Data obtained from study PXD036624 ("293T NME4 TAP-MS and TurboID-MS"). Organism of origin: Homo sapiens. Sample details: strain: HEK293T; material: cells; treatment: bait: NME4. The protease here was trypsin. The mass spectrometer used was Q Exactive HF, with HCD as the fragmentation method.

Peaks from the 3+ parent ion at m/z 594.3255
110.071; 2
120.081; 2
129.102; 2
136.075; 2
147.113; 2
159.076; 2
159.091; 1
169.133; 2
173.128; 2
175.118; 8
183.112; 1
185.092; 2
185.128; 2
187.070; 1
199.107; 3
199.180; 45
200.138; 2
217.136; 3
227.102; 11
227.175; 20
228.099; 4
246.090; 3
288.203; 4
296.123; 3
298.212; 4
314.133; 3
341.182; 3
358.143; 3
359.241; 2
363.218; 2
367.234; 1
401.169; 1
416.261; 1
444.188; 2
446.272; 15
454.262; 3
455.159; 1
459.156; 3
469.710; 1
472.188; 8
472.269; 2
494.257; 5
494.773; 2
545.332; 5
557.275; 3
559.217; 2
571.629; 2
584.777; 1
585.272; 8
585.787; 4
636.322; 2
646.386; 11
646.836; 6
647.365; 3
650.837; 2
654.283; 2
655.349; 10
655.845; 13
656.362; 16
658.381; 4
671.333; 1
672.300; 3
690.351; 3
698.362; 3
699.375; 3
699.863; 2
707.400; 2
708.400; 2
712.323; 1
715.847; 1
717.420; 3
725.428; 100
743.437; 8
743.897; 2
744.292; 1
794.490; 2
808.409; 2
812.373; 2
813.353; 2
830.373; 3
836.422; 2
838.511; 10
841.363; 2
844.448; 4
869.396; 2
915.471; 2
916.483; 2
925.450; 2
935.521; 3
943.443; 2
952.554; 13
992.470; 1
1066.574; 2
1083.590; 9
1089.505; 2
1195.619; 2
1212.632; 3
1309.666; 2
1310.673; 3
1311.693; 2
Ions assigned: none
Suggested sequence: unknown
Measured neutral mass: 1779.955 Da